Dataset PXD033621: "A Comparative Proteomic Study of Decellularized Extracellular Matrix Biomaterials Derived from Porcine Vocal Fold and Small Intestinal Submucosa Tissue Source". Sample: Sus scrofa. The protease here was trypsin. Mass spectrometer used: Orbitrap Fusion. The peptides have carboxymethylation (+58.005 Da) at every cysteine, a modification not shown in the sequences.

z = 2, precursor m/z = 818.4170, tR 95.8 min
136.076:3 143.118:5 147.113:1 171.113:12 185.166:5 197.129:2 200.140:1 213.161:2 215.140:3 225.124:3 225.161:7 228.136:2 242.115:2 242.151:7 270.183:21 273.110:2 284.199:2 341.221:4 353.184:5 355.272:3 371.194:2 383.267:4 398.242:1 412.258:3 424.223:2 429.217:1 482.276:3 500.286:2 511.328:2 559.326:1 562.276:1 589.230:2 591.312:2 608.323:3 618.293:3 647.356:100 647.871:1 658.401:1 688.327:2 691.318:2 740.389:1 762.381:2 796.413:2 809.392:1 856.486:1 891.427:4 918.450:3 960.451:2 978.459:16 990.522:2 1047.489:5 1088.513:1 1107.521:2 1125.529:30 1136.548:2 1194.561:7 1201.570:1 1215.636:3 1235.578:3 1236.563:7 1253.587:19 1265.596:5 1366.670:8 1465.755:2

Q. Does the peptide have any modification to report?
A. The answer is no.

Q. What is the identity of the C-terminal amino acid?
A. Phenylalanine (F)

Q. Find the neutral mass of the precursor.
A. 1634.819 Da, the result of (m/z minus 1.00728) times 2.

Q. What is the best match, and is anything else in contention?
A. VAVIQFSEDPRVEF, probability 99%

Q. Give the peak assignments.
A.
y5: 647.356
y9: 1125.529
b3: 270.183
y10: 1253.587
y8: 978.459
b2: 171.113
y11: 1366.670
y10-NH3: 1236.563
int(IQ): 242.151
a2: 143.118
int(VI-CO): 185.166
b4: 383.267
y7: 891.427
int(VIQ): 341.221
y10-H2O²⁺: 618.293
a4: 355.272
y10-H2O: 1235.578
int(PRVE): 482.276
int(AVIQ): 412.258
b5: 511.328
int(VI): 213.161
y6: 762.381
y8-H2O: 960.451
y9-H2O: 1107.521
y12: 1465.755
int(AVI): 284.199
b6: 658.401